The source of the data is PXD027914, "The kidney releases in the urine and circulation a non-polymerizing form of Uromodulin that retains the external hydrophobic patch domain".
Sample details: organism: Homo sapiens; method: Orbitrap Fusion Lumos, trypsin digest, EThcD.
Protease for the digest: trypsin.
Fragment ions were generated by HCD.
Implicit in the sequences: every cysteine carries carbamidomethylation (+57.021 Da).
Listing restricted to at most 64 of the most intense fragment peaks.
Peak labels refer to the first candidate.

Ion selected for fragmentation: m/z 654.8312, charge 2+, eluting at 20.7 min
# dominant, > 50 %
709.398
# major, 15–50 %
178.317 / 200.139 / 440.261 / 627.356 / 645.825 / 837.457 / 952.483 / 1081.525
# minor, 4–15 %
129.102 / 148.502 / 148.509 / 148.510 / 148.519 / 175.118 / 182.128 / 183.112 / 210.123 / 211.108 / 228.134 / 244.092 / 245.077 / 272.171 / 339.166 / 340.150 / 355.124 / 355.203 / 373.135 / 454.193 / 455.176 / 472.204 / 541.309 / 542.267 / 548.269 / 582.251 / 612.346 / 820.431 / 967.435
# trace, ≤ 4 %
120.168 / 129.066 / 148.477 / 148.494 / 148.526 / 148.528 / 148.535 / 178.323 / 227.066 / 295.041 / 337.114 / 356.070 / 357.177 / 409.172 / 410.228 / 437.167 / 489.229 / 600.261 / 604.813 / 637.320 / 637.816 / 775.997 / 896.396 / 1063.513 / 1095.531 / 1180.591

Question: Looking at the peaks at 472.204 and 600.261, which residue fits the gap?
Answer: The spacing comes out at 128.057. That corresponds to glutamine (Q), residue mass 128.059.

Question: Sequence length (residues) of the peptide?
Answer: 12 residues long.

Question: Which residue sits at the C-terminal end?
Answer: R (arginine).

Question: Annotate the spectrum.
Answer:
m/z 175.118: y1
m/z 200.139: a2
m/z 210.123: b2-18
m/z 211.108: b2-17
m/z 227.066: internal ED-18
m/z 228.134: b2
m/z 244.092: internal DQ
m/z 245.077: internal ED
m/z 272.171: y2
m/z 339.166: b3-18
m/z 340.150: b3-17
m/z 355.124: internal EDQ-18
m/z 355.203: y7^2
m/z 357.177: b3
m/z 373.135: internal EDQ
m/z 410.228: y8-18^2
m/z 440.261: y4
m/z 454.193: b4-18
m/z 455.176: b4-17
m/z 472.204: b4
m/z 541.309: y5
m/z 582.251: b5-18
m/z 600.261: b5
m/z 612.346: y6
m/z 645.825: p-18^2
m/z 709.398: y7
m/z 820.431: y8-17
m/z 837.457: y8
m/z 952.483: y9
m/z 1063.513: y10-18
m/z 1081.525: y10
m/z 1180.591: y11

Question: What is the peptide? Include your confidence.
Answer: QVEDQPATPAPR
P(correct): 0.99
Runners-up: none found

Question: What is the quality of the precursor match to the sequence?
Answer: The calculated m/z is 654.8308, so the error is +0.7 ppm.

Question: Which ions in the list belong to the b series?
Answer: b2, b3, b4 and b5.

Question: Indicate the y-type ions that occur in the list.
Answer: y1, y2, y4, y5, y6, y7, y8, y9, y10 and y11.